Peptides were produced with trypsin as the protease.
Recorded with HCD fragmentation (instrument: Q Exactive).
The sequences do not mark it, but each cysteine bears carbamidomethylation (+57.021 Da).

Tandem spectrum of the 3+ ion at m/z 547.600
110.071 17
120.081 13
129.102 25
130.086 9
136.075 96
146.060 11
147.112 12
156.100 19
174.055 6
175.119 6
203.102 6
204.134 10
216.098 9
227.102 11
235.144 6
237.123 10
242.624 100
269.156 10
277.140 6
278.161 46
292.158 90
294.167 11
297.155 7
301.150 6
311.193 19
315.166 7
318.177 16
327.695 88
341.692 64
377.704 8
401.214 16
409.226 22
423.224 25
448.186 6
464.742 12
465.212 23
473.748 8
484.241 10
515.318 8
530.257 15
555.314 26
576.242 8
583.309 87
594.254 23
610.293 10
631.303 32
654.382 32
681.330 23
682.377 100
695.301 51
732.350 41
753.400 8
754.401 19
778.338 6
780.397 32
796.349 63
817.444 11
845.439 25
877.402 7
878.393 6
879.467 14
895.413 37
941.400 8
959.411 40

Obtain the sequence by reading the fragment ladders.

Charge 3+ and m/z 547.600 put the neutral mass of the precursor at 1639.778 Da.

From the C-terminus, the y series, with water plus one proton (19.018) as its origin:
y1 147.112: +128.094 = K
y2 204.134: +57.022 = G
y3 318.177: +114.043 = N
y4 465.212: +147.035 = M(+15.99)
y5 594.254: +129.042 = E
y6 695.301: +101.047 = T
y7 796.349: +101.048 = T
y8 959.411: +163.062 = Y
MH+ minus the last y ion: 681.37 = residues not identified by this step

For the b series, read from the N-terminus and start from a proton (1.007):
b2 294.167: +293.160 = possibly H + R
b3 484.241: +190.074 = W(+3.99)
b4 583.309: +99.068 = V
b5 682.377: +99.068 = V
b6 845.439: +163.062 = Y

Combined: [293.160]W(kyn)VVYTTEM(ox)NGK. These steps give only the mass of each gap.

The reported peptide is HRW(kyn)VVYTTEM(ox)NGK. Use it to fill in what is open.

293.160 Da is HR, whose residues add up to 293.160.
Its calculated mass is 1639.778 Da, and the precursor gives 1639.778.

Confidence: probable, 90%
Fragment matches: 110.07 (immonium H), 129.10 (y1-H2O), 130.09 (y1-NH3), 136.08 (immonium Y), 147.11 (y1), 203.10 (internal-TT), 204.13 (y2), 242.62 (b3++), 277.14 (b2-NH3), 292.16 (b4++), 294.17 (b2), 301.15 (y3-NH3), 318.18 (y3), 341.69 (b5++), 401.21 (y4-CH4SO), 423.22 (b6++), 448.19 (y4-NH3), 464.74 (b7-H2O++), 465.21 (y4), 473.75 (b7++), 484.24 (b3), 530.26 (y5-CH4SO), 555.31 (a4), 576.24 (y5-H2O), 583.31 (b4), 594.25 (y5), 631.30 (y6-CH4SO), 654.38 (a5), 682.38 (b5), 695.30 (y6), 732.35 (y7-CH4SO), 778.34 (y7-H2O), 796.35 (y7), 817.44 (a6), 845.44 (b6), 895.41 (y8-CH4SO), 941.40 (y8-H2O), 959.41 (y8)